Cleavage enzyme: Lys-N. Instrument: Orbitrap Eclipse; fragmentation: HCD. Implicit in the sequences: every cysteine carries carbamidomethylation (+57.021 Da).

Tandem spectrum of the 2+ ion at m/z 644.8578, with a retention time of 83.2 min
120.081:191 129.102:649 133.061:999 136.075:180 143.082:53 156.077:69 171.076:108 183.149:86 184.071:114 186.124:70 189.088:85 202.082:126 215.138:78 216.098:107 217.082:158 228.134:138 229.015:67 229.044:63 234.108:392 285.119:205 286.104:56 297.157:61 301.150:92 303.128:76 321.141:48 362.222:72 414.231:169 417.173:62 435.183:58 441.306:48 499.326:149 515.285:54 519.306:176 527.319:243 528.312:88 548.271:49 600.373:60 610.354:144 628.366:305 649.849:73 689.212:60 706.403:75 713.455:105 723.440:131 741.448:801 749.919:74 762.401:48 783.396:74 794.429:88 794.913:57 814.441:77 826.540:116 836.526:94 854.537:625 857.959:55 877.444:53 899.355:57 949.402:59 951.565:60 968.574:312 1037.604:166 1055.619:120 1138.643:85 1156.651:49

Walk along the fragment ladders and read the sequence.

The precursor appears at m/z 644.8578 with charge 2+; its neutral mass is 1287.701 Da.

Reading the y ions from the C-terminus, with water plus a proton (19.018) as the start:
y1 133.061: +114.043 = N
y2 234.108: +101.047 = T
y3 321.141: +87.033 = S
y4 435.183: +114.042 = N
y5 548.271: +113.088 = L/I
y7 762.401: +214.130 = possibly L/I + T
From the last y ion to the intact peptide (MH+): 526.31 = unidentified residues

Take a proton (1.007) as the start and read the b series from the N-terminus:
b2 186.124: +185.117 = possibly G + K
b3 301.150: +115.026 = D
b4 414.231: +113.081 = L/I
b5 527.319: +113.088 = L/I
b6 628.366: +101.047 = T
b7 741.448: +113.082 = L/I
b8 854.537: +113.089 = L/I
b9 968.574: +114.037 = N
b10 1055.619: +87.045 = S
b11 1156.651: +101.032 = T
From the last b ion to the whole peptide (MH+, less water): 114.05 = N

Combined: (185.117 Da)DLLTLLNSTN. These steps give only the mass of each gap. Read L as L or I.

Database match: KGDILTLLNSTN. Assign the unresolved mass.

The gap of 185.117 is KG, calculated 185.116.
Total: 1287.703 Da calculated, 1287.701 Da from the precursor.

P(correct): 99%
Matched peaks: y1 = 133.061; int ST-H2O = 171.076; int NS-H2O = 184.071; b2 = 186.124; int ST = 189.088; int NS = 202.082; int LT = 215.138; y2-H2O = 216.098; y2-NH3 = 217.082; int LN = 228.134; y2 = 234.108; b3 = 301.150; y3-H2O = 303.128; y3 = 321.141; b7-H2O(2+) = 362.222; b4 = 414.231; y4-H2O = 417.173; y4 = 435.183; int ILTL = 441.306; a5 = 499.326; b10-H2O(2+) = 519.306; b5 = 527.319; b10(2+) = 528.312; y5 = 548.271; a6 = 600.373; b6-H2O = 610.354; b6 = 628.366; a7 = 713.455; b7-H2O = 723.440; b7 = 741.448; y7 = 762.401; a8 = 826.540; b8-H2O = 836.526; b8 = 854.537; b9-NH3 = 951.565; b9 = 968.574; b10-H2O = 1037.604; b10 = 1055.619; b11-H2O = 1138.643; b11 = 1156.651